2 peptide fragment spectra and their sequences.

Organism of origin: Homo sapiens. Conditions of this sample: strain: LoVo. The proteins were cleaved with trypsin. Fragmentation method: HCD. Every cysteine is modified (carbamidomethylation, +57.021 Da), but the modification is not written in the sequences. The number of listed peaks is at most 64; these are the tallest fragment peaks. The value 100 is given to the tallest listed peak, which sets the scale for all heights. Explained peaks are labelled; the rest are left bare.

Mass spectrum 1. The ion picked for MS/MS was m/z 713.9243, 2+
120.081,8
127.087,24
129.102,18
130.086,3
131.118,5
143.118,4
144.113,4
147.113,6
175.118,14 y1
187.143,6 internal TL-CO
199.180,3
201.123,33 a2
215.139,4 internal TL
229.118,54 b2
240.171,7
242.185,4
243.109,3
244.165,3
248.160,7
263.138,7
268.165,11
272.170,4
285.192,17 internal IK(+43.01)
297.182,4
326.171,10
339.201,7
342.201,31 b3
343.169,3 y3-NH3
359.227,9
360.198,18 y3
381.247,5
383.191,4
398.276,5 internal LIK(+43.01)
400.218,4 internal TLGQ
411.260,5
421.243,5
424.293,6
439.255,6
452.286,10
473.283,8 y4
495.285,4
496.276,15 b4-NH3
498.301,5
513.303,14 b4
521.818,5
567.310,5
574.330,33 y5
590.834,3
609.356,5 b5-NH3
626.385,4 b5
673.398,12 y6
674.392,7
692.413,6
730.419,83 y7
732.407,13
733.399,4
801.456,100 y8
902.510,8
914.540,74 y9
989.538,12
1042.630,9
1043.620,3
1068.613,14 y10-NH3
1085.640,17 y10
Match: DLIK(+43.01)LAGVTLGQR [good]
Mods: carbamylation on K4 | Theoretical neutral mass: 1425.8304 Da | Protein: DNA (cytosine-5)-methyltransferase 1 (DNMT1, P26358) | Protein's organism: Homo sapiens | Precursor neutral mass: 1425.834 Da

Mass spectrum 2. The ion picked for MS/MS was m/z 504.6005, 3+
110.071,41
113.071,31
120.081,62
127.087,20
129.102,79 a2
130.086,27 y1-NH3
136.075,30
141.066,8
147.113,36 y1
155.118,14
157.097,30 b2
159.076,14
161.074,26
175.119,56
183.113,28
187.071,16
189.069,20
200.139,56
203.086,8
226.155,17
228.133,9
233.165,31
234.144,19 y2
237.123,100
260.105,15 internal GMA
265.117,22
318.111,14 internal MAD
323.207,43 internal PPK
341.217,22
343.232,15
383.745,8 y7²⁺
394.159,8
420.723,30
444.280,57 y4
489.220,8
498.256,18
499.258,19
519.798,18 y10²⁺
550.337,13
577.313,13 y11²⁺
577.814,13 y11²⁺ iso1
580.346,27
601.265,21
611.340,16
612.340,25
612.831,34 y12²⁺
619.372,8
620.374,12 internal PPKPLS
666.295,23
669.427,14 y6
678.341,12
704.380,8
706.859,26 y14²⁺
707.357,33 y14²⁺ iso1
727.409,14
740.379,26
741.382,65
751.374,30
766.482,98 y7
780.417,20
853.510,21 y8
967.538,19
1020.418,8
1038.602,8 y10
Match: VGMADANSPPKPLSK [firm]
Mods: none | Theoretical neutral mass: 1510.7814 Da | Protein: DNA (cytosine-5)-methyltransferase 1 (DNMT1, P26358) | Protein's organism: Homo sapiens | Precursor neutral mass: 1510.780 Da